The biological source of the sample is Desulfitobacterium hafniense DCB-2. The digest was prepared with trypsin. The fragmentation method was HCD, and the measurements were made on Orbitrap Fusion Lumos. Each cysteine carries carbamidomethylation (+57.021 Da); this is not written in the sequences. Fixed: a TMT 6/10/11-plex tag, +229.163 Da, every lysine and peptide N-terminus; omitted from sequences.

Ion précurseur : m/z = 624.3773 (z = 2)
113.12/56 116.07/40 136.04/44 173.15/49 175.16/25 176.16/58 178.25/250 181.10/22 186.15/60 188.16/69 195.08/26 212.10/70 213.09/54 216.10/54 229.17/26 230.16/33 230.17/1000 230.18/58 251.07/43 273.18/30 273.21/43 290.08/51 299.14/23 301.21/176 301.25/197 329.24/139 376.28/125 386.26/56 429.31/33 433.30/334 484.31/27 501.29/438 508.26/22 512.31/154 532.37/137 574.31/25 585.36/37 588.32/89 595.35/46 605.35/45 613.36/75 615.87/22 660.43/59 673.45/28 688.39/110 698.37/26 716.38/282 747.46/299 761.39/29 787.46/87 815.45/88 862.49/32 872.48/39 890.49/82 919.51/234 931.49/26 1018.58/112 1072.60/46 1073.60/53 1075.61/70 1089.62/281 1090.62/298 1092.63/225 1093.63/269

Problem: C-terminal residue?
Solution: K = lysine.

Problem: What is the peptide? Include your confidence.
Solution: {"VGDSQVGK": "near certain"}

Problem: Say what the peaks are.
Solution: [(376.28, "y1"), (433.30, "y2"), (532.37, "y3"), (660.43, "y4"), (747.46, "y5"), (862.49, "y6"), (919.51, "y7"), (329.24, "b1"), (386.26, "b2"), (501.29, "b3"), (588.32, "b4"), (716.38, "b5"), (815.45, "b6"), (872.48, "b7"), (698.37, "b5-H2O"), (301.25, "a1"), (688.39, "a5"), (787.46, "a6"), (615.87, "precursor-NH3++"), (230.17, "cleaved tag")]

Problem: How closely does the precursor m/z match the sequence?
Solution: That is an error of +9.1 ppm, since the calculated m/z is 624.3716.